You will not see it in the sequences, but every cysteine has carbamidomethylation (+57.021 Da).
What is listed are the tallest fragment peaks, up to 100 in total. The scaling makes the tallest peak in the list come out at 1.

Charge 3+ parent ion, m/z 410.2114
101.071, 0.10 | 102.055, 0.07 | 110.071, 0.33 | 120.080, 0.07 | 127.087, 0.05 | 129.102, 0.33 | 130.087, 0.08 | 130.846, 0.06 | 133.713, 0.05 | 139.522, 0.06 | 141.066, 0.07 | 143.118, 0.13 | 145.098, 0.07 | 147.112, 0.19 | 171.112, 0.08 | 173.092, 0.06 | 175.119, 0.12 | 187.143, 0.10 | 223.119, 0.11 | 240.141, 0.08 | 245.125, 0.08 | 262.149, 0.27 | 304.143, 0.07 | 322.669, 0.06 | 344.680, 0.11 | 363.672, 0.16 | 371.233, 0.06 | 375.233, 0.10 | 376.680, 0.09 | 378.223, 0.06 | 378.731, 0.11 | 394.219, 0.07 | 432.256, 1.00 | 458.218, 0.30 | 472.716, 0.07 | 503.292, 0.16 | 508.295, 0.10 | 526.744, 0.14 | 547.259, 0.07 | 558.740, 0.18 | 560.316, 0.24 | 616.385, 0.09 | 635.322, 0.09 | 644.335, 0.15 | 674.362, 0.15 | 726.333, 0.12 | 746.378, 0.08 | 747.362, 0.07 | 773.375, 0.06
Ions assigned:
* 175.119 = y_1
* 262.149 = y_2
* 375.233 = y_3
* 432.256 = y_4
* 503.292 = y_5
* 560.316 = y_6
* 674.362 = y_7
* 304.143 = b_2
* 458.218 = b_4
* 726.333 = b_7
* 363.672 = b_7++
* 245.125 = y_2-NH3
* 394.219 = b_4-CH4SO
* 143.118 = int(GL-CO)
* 171.112 = int(GL)
Best match: M(+15.99)RPGPNGAGLSR
Assignment confidence: 99%
Mods: oxidation on M1; Calculated monoisotopic mass: 1227.6142 Da; Explained intensity: 47%; Bonds covered: 9 of 11

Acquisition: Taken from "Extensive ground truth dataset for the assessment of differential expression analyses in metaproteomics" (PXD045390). Proteolysis was carried out with trypsin. Data were collected with HCD fragmentation on Orbitrap Exploris 480.